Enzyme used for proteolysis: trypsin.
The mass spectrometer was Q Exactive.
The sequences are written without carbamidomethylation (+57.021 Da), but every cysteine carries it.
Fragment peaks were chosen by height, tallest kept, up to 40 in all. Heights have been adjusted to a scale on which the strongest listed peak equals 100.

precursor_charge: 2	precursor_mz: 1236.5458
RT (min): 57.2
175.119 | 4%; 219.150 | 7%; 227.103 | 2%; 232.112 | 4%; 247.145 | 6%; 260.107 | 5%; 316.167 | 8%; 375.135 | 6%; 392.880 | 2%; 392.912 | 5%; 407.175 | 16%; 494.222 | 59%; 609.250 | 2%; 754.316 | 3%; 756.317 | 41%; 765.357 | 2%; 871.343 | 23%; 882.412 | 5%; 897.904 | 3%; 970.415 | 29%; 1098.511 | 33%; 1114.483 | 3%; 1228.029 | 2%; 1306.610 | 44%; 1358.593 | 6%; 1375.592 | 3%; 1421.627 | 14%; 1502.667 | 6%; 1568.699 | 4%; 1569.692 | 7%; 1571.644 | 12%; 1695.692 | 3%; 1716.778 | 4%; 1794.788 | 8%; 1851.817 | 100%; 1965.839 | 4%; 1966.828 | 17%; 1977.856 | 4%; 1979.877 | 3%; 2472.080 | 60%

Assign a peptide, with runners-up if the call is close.
1. FVCVDGPEFDAHKVDFDGMMR: 99%

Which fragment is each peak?
ion	m/z
y1	175.12
a2	219.15
internal PE	227.10
internal VC-CO	232.11
b2	247.15
internal VC	260.11
internal CVD	375.14
b3	407.18
y4	494.22
y5	609.25
y6	756.32
y7	871.34
y15++	897.90
y8	970.42
y9	1098.51
prec-NH3++	1228.03
y11	1306.61
y12	1421.63
b13	1502.67
y13	1568.70
y13 isotope	1569.69
b15	1716.78
y15	1794.79
y16	1851.82
y17	1966.83
prec	2472.08

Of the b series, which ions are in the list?
b2, b3, b13 and b15.

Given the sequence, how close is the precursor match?
The computed m/z is 1236.5427; the error is therefore +2.5 ppm.

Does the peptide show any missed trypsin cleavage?
Missed after K13; count 1.

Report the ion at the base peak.
What appears at m/z 1851.817 is y16, namely the last 16 residues (GPEFDAHKVDFDGMMR), charge 1+.